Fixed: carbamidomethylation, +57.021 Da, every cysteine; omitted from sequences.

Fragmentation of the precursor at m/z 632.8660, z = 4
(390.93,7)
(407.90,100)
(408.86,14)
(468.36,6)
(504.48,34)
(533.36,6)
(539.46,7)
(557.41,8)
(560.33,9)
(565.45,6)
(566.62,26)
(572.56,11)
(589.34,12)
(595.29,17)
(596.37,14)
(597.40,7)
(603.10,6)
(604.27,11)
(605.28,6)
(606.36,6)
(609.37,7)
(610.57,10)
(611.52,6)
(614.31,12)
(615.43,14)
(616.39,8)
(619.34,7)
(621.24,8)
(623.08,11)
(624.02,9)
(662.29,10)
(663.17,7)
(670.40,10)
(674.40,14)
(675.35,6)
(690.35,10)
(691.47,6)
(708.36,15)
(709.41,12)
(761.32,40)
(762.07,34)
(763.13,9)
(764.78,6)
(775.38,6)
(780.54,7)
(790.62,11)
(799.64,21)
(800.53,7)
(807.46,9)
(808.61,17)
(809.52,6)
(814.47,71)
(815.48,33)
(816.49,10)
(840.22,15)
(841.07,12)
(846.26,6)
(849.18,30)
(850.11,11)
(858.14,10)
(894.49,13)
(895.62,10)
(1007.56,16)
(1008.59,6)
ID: AGLLLQLANLPTPPESVPINMLVK (0.90)
Chemical formula: C116H198N28O32S
Precursor mass error: -3.9 ppm
Explained intensity: 47%
Observed mass: 2527.435 Da
Explained peaks:
(390.93,7) "?"
(407.90,100) "y7++"
(408.86,14) "?"
(468.36,6) "b5+"
(504.48,34) "b10++"
(533.36,6) "?"
(539.46,7) "?"
(557.41,8) "?"
(560.33,9) "?"
(565.45,6) "y10++"
(566.62,26) "?"
(572.56,11) "?"
(589.34,12) "?"
(595.29,17) "?"
(596.37,14) "?"
(597.40,7) "?"
(603.10,6) "?"
(604.27,11) "y5+"
(605.28,6) "?"
(606.36,6) "?"
(609.37,7) "?"
(610.57,10) "?"
(611.52,6) "?"
(614.31,12) "?"
(615.43,14) "?"
(616.39,8) "?"
(619.34,7) "?"
(621.24,8) "?"
(623.08,11) "?"
(624.02,9) "?"
(662.29,10) "y12++"
(663.17,7) "?"
(670.40,10) "?"
(674.40,14) "?"
(675.35,6) "?"
(690.35,10) "?"
(691.47,6) "?"
(708.36,15) "?"
(709.41,12) "?"
(761.32,40) "y14++"
(762.07,34) "?"
(763.13,9) "?"
(764.78,6) "?"
(775.38,6) "?"
(780.54,7) "b8+"
(790.62,11) "?"
(799.64,21) "b16-H2O++"
(800.53,7) "?"
(807.46,9) "?"
(808.61,17) "b16++"
(809.52,6) "?"
(814.47,71) "y7+"
(815.48,33) "y7+ iso1"
(816.49,10) "?"
(840.22,15) "?"
(841.07,12) "?"
(846.26,6) "?"
(849.18,30) "b17-H2O++"
(850.11,11) "?"
(858.14,10) "b17++"
(894.49,13) "b9+"
(895.62,10) "?"
(1007.56,16) "b10+"
(1008.59,6) "b10+ iso1"

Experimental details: Proteolysis: trypsin. Tandem mass spectra were obtained on LTQ Orbitrap Velos. Expect fragment mass errors of up to 0.5 m/z.